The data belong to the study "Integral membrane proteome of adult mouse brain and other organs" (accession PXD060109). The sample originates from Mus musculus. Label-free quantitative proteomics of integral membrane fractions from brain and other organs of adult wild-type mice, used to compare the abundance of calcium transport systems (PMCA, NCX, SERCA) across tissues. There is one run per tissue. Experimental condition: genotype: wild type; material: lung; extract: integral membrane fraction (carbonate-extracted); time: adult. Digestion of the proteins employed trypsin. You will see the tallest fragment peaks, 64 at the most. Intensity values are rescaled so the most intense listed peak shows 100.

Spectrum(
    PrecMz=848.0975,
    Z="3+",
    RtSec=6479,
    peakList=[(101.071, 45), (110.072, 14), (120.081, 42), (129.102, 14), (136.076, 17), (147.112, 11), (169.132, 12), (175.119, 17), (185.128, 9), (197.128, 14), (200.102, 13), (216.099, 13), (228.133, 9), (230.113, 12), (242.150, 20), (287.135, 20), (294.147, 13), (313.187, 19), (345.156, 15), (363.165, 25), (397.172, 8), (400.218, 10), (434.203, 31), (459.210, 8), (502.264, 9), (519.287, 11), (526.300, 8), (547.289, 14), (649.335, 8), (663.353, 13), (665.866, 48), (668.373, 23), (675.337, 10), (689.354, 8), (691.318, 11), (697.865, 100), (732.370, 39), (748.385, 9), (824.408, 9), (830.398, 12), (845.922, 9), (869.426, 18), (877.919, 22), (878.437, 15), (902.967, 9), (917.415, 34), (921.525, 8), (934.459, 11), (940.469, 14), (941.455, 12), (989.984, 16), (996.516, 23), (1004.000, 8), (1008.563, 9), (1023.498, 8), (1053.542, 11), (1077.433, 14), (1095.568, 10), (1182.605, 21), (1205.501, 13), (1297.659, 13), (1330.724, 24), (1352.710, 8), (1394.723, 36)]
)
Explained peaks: y1+ at 147.112; y2+ at 294.147; y6+ at 732.370; y7+ at 869.426; y8+ at 940.469; y9+ at 1053.542; y11+ at 1297.659; y11++ at 649.335; y12+ at 1394.723; y12++ at 697.865; y13++ at 748.385; y16++ at 877.919; y17++ at 934.459; b3+ at 363.165; b4+ at 434.203; b5+ at 547.289; b6+ at 675.337; y1-H2O+ at 129.102; y6-CH4SO+ at 668.373; y12-CH4SO+ at 1330.724; y12-CH4SO++ at 665.866; y12-NH3++ at 689.354; y16-CH4SO++ at 845.922; y18-NH3++ at 989.984; b3-H2O+ at 345.156; a5+ at 519.287; internal AL at 185.128; internal QA at 200.102; internal SQ at 216.099; internal VQ at 228.133; internal LQ at 242.150; internal SQA at 287.135; internal QAL at 313.187; internal SQAL at 400.218; internal PPFLA at 526.300; Imm-Q at 101.071; Imm-H at 110.072; Imm-F at 120.081
Likeliest peptide: FSQALQLGDSTPPFLAHPNVQM(+15.99)K (secure, 99%)
Modified residues: oxidation on M22 | Precursor error: +0.8 ppm | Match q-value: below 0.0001 | Taxon: Mus musculus | Observed mass: 2541.271 Da